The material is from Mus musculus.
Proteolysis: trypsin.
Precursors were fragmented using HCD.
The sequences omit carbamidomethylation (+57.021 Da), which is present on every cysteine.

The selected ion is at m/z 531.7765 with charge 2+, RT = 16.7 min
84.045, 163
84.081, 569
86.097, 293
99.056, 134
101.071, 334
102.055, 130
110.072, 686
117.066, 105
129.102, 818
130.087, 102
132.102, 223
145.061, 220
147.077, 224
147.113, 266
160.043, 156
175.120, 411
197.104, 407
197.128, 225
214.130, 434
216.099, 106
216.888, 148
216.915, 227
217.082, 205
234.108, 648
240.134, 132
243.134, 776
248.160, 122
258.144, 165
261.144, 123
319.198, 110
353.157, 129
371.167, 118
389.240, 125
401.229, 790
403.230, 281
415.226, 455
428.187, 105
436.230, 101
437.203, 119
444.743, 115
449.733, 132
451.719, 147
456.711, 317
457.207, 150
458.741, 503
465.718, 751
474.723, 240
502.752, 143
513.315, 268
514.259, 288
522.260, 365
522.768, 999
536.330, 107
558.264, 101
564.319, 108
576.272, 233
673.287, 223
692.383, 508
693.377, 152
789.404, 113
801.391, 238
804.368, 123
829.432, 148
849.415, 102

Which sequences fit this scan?
GRPGPVAGHSQ 0.99

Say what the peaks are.
522.768 = precursor-H2O++; 110.072 = imm. H; 234.108 = y2+; 692.383 = b8+; 458.741 = b10++; 415.226 = b9++; 214.130 = b2+; 197.104 = b2-NH3+; 101.071 = imm. Q; 147.077 = y1+; 217.082 = y2-NH3+; 84.045 = imm. Q-NH3; 829.432 = b9+; 449.733 = b10-H2O++; 353.157 = y3-H2O+; 371.167 = y3+; 564.319 = b6+; 536.330 = a6+; 216.099 = y2-H2O+; 428.187 = y4+; 849.415 = y9+

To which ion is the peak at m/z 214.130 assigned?
The peak at m/z 214.130 belongs to b2+, i.e. the first 2 residues (GR), charge 1+.

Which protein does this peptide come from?
Protein transport protein Sec31A (Sec31a, Q3UPL0), residues 811 to 821.

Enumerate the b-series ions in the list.
b2, b6, b8, b9 and b10.

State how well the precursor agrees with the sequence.
The error is +1.7 ppm, given a calculated m/z of 531.7756.